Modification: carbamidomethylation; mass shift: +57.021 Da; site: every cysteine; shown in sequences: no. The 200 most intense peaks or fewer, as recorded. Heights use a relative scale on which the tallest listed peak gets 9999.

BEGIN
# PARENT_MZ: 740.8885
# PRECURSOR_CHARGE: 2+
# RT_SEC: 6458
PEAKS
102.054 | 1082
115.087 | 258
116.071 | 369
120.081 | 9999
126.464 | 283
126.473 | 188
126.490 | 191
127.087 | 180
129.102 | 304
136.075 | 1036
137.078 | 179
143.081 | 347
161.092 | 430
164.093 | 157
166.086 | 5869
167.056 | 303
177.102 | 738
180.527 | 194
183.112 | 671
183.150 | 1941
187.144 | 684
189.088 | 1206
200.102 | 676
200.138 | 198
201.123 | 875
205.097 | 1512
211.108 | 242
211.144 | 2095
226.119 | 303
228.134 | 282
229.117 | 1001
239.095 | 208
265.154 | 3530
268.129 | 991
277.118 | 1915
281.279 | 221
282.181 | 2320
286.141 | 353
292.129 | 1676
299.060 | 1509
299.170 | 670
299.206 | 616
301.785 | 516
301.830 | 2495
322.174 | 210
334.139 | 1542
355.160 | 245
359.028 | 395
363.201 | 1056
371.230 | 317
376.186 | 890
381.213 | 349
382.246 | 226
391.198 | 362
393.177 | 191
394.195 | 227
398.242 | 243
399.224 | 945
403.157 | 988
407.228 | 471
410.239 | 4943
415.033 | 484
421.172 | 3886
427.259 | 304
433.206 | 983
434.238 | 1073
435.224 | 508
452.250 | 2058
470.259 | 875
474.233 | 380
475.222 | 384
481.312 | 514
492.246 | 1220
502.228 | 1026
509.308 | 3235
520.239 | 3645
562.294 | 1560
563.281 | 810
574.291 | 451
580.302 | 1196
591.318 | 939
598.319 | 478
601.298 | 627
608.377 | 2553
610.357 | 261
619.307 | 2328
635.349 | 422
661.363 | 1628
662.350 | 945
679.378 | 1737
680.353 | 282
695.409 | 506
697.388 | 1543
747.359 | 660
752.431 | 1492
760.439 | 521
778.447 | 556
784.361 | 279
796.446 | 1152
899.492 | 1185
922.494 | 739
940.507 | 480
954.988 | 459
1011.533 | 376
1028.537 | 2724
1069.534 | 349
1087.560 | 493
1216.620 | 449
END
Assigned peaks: 166.086: y1, 265.154: y2, 394.195: y3, 189.088: b2, 286.141: b3, 399.224: b4, 470.259: b5, 598.319: b6, 697.388: b7, 796.446: b8, 940.507: b10, 1087.560: b11, 1216.620: b12, 376.186: y3-H2O, 268.129: b3-H2O, 381.213: b4-H2O, 452.250: b5-H2O, 580.302: b6-H2O, 679.378: b7-H2O, 680.353: b7-NH3, 778.447: b8-H2O, 922.494: b10-H2O, 161.092: a2, 371.230: a4, 282.181: PLA internal, 292.129: SGF internal, 299.170: AQV internal, 334.139: GFE internal, 391.198: VSGF internal, 398.242: AQVV internal, 410.239: PLAQ internal, 421.172: SGFE internal, 433.206: GFEV internal, 509.308: PLAQV internal, 608.377: PLAQVV internal, 102.054: immonium E, 120.081: immonium F
Proposed sequence: STPLAQVVSGFEVF
Certainty: almost certain
Close rivals: none
Formula: C69H105N15O21; Monoisotopic mass: 1479.7609 Da; Precursor error: +1.0 ppm; Intensity explained: 53%; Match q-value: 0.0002; Protein match: Ribosome maturation protein SDO1/SBDS N-terminal domain-containing protein (SMACR_04847, A5AC82); Location: 37-50; Species: Sordaria macrospora; Measured neutral mass: 1479.762 Da; Order not shown by the fragments: S1-T2, S9-G10

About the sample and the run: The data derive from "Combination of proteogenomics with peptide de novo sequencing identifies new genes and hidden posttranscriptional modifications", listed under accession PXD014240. The sample analysed here came from Sordaria macrospora. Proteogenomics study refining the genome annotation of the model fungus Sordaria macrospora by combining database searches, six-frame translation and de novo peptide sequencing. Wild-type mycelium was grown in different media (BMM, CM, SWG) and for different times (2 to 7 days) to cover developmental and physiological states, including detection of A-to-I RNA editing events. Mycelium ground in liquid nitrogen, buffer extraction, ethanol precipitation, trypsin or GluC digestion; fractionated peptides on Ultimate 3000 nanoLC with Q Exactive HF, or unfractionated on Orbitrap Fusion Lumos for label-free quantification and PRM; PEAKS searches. Protein cleavage by trypsin.